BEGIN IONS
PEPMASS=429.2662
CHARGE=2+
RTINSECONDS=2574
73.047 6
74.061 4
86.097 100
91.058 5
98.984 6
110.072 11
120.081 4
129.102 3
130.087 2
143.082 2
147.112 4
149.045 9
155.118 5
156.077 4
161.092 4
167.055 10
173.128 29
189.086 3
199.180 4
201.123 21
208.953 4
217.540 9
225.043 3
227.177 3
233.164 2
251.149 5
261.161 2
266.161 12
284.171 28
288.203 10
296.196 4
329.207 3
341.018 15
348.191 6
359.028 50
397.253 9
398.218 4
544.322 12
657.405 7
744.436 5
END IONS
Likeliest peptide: LSIFIHK
Estimated probability: 0.99
Modified residues: none; Precursor error: +0.9 ppm; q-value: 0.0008
Peak annotations: {"y1": 147.112, "y2": 284.171, "y3": 397.253, "y4": 544.322, "y5": 657.405, "y5++": 329.207, "y6": 744.436, "b2": 201.123, "y1-H2O": 129.102, "y1-NH3": 130.087, "y2-H2O": 266.161, "b3-H2O": 296.196, "a2": 173.128, "internal IF-CO": 233.164, "internal IH": 251.149, "internal IF": 261.161, "internal SIF": 348.191, "internal FIH": 398.218, "imm. L/I": 86.097, "imm. H": 110.072, "imm. F": 120.081}

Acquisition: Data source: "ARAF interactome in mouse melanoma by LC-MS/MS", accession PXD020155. Material from Mus musculus was analysed. Sample details: strain: NRAS-mutated mouse melanoma cells; material: cultured melanoma cells; medium: HAM F-12 with 10% fetal bovine serum; extract: anti-ARAF immunoprecipitation, on-bead tryptic digest. The peptides result from digestion with trypsin. Setup: Q Exactive HF-X, HCD.